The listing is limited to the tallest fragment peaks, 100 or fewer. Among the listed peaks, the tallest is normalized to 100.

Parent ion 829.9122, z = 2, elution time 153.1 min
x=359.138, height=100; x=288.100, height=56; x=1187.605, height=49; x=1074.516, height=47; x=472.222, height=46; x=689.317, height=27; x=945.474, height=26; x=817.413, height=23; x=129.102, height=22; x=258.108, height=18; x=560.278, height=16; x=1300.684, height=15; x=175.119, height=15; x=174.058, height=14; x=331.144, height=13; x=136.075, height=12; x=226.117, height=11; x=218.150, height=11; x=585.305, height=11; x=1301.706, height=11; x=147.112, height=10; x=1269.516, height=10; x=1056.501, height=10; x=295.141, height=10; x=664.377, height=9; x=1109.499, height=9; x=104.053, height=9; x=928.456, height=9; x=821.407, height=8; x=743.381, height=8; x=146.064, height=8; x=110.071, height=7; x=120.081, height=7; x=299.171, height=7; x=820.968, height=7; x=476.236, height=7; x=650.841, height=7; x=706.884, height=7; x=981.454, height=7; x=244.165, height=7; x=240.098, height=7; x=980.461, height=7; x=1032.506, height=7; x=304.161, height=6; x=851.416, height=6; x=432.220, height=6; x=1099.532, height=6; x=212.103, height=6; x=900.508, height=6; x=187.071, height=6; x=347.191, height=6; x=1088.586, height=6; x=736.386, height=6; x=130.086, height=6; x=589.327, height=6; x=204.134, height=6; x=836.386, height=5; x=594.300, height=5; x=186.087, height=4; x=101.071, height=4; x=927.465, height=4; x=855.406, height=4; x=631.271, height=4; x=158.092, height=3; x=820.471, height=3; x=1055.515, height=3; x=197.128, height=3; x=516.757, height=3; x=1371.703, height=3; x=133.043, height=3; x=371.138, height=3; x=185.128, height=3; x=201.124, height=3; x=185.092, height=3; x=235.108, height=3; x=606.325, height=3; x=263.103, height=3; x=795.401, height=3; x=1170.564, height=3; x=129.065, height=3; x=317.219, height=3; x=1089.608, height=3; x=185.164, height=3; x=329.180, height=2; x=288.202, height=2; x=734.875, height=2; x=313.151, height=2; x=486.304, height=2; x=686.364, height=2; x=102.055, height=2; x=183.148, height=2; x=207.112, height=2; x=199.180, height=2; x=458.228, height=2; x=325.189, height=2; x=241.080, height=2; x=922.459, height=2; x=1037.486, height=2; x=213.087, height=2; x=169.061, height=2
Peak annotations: 175.119 -> y(1) | 304.161 -> y(2) | 432.220 -> y(3) | 560.278 -> y(4) | 689.317 -> y(5) | 817.413 -> y(6) | 945.474 -> y(7) | 1074.516 -> y(8) | 1187.605 -> y(9) | 594.300 -> y(9)++ | 1300.684 -> y(10) | 650.841 -> y(10)++ | 686.364 -> y(11)++ | 743.381 -> y(12)++ | 174.058 -> b(1) | 288.100 -> b(2) | 359.138 -> b(3) | 472.222 -> b(4) | 585.305 -> b(5) | 1099.532 -> b(9) | 158.092 -> y(1)-NH3 | 927.465 -> y(7)-H2O | 928.456 -> y(7)-NH3 | 1056.501 -> y(8)-H2O | 1170.564 -> y(9)-NH3 | 734.875 -> y(12)-NH3++ | 146.064 -> a(1) | 331.144 -> a(3) | 821.407 -> parent-NH3++ | 185.128 -> internal AL | 186.087 -> internal NA | 240.098 -> internal EQ-H2O | 258.108 -> internal EQ | 299.171 -> internal NAL | 101.071 -> Imm-Q | 102.055 -> Imm-E | 104.053 -> Imm-M
Potential peptides:
- (ac)-MNALLEQKEQQER [0.99]
Chemical formula: C68H115N21O25S
Theoretical neutral mass: 1657.8094 Da
Error: +0.3 ppm
Explained intensity: 64%
Protein match: Ankyrin repeat domain-containing protein 40 (ANKRD40, Q6AI12)
Protein's organism: Homo sapiens
Residues whose order the peaks leave open: none

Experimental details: Sample species: Homo sapiens. Digestion of the proteins employed trypsin. Fragmentation method: HCD.